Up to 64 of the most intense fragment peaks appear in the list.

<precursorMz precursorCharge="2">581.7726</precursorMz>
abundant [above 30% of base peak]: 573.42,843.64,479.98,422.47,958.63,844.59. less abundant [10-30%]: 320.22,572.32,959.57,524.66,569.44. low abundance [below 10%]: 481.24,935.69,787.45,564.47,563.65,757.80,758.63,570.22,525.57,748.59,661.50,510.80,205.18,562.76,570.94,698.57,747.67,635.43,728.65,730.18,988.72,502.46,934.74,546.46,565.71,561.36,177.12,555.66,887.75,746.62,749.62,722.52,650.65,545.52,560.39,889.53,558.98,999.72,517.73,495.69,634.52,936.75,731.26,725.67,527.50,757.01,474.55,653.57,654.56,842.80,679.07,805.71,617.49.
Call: GFDPDEDLVR
Confidence in the match: near certain
PTMs: none
Formula: C50H75N13O19
Calculated monoisotopic mass: 1161.5302 Da
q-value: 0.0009
Neutral mass: 1161.531 Da
Residues the ladder does not order: G1-F2, D5-E6, D7-L8
Labelled peaks:
* 205.18 = b2
* 320.22 = b3
* 422.47 = y7++
* 479.98 = y8++
* 502.46 = y4
* 661.50 = b6
* 746.62 = y6
* 843.64 = y7
* 844.59 = y7 isotope
* 889.53 = b8
* 958.63 = y8
* 959.57 = y8 isotope
* 988.72 = b9

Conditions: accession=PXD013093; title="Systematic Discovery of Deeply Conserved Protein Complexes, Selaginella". Organism(s): Selaginella moellendorffii. Conditions of this sample: run type: fraction series; material: green tissue; extract: native protein extract, size exclusion chromatography; fraction: SEC fraction 20. Digested with trypsin. MS used: Orbitrap Fusion Lumos. MS2 resolution: low (0.5 m/z tolerance).